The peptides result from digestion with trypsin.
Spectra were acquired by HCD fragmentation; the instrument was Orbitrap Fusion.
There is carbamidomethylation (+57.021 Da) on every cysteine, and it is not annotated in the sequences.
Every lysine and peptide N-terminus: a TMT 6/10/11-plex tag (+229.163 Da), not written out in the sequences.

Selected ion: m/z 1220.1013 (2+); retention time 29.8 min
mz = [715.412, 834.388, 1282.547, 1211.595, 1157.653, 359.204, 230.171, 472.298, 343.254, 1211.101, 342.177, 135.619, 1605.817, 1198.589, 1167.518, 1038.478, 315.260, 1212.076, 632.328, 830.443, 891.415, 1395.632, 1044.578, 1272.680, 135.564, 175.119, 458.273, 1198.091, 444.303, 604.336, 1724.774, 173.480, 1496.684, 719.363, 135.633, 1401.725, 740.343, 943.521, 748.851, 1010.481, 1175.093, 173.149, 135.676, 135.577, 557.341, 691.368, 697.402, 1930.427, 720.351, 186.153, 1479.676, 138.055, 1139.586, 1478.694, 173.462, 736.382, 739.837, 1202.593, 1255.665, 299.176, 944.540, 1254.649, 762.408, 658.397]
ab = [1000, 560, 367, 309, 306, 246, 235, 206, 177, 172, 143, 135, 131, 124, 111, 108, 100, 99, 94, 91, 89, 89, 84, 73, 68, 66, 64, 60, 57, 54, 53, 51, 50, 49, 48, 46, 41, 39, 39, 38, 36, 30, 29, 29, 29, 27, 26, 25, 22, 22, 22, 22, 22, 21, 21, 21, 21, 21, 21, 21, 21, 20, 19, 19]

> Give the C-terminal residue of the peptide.
Arginine, R.

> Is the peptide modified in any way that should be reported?
No, nothing to report.

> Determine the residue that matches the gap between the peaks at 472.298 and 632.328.
The spacing comes out at 160.030. That corresponds to cysteine (C) with carbamidomethylation, residue mass 160.031.

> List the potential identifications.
{"LECSDGFEDITIDGTVVPSR": "99%"}

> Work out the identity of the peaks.
175.12: y1
230.17: cleaved tag
315.26: a1
342.18: y3-NH3
343.25: b1
359.20: y3
444.30: a2
458.27: y4
472.30: b2
557.34: y5
604.34: a3
632.33: b3
691.37: a4
697.40: y7-H2O
715.41: y7
719.36: b4
830.44: y8
834.39: b5
891.42: b6
943.52: y9
1010.48: a7
1038.48: b7
1044.58: y10
1157.65: y11
1167.52: b8
1211.10: prec-H2O^2
1211.60: prec-NH3^2
1255.67: y12-NH3
1272.68: y12
1282.55: b9
1395.63: b10
1401.73: y13
1496.68: b11
1605.82: y15

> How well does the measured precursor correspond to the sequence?
The deviation from the calculated m/z of 1220.0992 is +1.7 ppm.

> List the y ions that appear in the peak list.
y1, y3, y4, y5, y7, y8, y9, y10, y11, y12, y13 and y15.